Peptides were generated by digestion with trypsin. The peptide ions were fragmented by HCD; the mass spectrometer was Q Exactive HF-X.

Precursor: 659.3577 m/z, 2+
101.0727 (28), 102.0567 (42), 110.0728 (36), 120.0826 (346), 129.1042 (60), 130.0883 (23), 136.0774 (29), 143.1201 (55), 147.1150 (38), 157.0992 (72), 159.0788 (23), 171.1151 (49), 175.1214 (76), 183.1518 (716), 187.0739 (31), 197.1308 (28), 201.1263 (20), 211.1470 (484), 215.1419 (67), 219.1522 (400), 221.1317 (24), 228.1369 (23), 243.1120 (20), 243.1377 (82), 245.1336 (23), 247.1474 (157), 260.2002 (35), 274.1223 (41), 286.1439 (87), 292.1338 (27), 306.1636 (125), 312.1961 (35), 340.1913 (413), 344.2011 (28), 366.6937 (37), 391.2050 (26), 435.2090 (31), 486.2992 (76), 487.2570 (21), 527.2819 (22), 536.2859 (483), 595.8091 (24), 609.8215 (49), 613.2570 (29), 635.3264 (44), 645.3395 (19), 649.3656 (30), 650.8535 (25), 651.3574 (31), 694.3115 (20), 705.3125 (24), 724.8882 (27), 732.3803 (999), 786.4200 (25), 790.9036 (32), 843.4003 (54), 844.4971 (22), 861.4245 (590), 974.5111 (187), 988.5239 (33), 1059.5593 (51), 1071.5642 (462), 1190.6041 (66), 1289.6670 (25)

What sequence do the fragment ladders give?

The precursor ion (m/z 659.3577, charge 2+) has a neutral mass of 1316.701 Da.

The y ions, taken from the C-terminus, build up from water plus a proton (19.018):
y1 175.1214: +156.1036 = R
y2 306.1636: +131.0422 = M
y3 435.2090: +129.0454 = E
y5 635.3264: +200.1174 = a gap that could be L/I + S, or T + V
y6 732.3803: +97.0539 = P
y7 861.4245: +129.0442 = E
y8 974.5111: +113.0866 = L/I
y9 1071.5642: +97.0531 = P
Gap between the last y ion and the whole peptide (MH+): 246.14 = a gap that could be F + V

From the N-terminus, the b series, with one proton (1.007) as its origin:
b2 247.1474: +246.1401 = a gap that could be F + V
b3 344.2011: +97.0537 = P

Partial sequence: {246.1401}PLEP{200.1174}EMR. L is written for L/I.

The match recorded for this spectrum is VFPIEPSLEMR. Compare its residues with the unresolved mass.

VF weighs 246.137, for the gap of 246.1401.
SL weighs 200.116, for the gap of 200.1174.
Peptide mass: 1316.680 Da (calculated).

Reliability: almost certain, 99%
Labelled peaks: E immonium at 102.0567; F immonium at 120.0826; y1 at 175.1214; internal PI-CO at 183.1518; internal SL at 201.1263; internal PI at 211.1470; internal IE-CO at 215.1419; a2 at 219.1522; internal IE at 243.1377; internal FP at 245.1336; b2 at 247.1474; y2 at 306.1636; internal PIE at 340.1913; b3 at 344.2011; y6++ at 366.6937; y3 at 435.2090; y9-H2O++ at 527.2819; y9++ at 536.2859; y10++ at 609.8215; y5 at 635.3264; y6 at 732.3803; y7 at 861.4245; y8 at 974.5111; y9 at 1071.5642
Apparently also in the isolation window: VGEIGSFVMATTHYPELK (3+), giving y1 at 147.1150; b2 at 157.0992; y2 at 260.2002; b3 at 286.1439; y4 at 486.2992; y5 at 649.3656; y6 at 786.4200; y8 at 988.5239; y9 at 1059.5593; y10 at 1190.6041; y11 at 1289.6670